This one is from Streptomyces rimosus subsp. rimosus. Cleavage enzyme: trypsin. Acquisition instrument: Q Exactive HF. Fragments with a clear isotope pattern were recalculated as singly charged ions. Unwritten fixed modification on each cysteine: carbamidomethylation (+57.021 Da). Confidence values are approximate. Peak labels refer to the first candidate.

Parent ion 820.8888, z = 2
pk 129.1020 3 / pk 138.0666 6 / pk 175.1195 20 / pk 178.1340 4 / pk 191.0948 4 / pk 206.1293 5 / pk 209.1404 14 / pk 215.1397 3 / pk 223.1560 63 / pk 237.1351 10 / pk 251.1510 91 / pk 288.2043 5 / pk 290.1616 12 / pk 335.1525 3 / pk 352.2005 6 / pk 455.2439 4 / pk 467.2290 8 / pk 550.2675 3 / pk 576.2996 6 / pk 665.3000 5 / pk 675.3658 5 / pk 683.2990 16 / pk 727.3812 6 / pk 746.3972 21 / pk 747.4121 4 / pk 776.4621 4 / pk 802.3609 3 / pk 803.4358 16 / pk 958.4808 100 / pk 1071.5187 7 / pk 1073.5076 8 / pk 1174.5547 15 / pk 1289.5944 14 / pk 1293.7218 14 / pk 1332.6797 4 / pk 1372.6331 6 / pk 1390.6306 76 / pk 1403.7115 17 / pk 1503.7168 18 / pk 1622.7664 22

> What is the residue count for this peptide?
Peptide length = 15 residues.

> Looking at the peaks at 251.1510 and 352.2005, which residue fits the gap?
Observed 101.0495, residue mass 101.0477, matched to threonine (T).

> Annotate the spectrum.
| m/z | ion |
|---|---|
| 175.12 | y1 +R |
| 335.15 | y2 +C |
| 576.30 | y5 +AAV |
| 675.37 | y6 +V |
| 746.40 | y7 +A |
| 958.48 | y9 +PD |
| 1073.51 | y10 +D |
| 1174.55 | y11 +T |
| 1289.59 | y12 +D |
| 1390.63 | y13 +T |
| 1503.72 | y14 +L |
| 251.15 | b2 +HL |
| 352.20 | b3 +T |
| 467.23 | b4 +D |
| 683.30 | b6 +TD |
| 1372.63 | y13-H2O |
| 550.27 | b5-H2O |
| 665.30 | b6-H2O |
| 223.16 | a2 |
| 215.14 | internal-LT |

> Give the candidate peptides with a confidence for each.
HLTDTDPDAVAAVCR
Est. probability: 0.99

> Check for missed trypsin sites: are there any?
None.